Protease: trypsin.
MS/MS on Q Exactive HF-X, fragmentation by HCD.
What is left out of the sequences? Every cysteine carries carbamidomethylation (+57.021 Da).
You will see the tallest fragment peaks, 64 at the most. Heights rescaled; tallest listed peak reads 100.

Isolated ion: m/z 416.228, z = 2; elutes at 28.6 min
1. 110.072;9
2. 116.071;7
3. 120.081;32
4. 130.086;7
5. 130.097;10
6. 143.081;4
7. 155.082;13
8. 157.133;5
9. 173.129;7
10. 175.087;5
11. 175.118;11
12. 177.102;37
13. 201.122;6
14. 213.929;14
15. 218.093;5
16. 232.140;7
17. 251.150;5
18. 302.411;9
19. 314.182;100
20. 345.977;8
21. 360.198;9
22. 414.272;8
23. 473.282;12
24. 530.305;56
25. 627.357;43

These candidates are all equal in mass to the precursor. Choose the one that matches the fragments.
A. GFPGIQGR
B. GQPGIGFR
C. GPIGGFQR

Candidate A.

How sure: confident
Interpreted peaks: imm(F) (120.081), int PG (155.082), y(1) (175.118), a(2) (177.102), y(2) (232.140), y(6)^2 (314.182), y(3) (360.198), y(4) (473.282), y(5) (530.305), y(6) (627.357)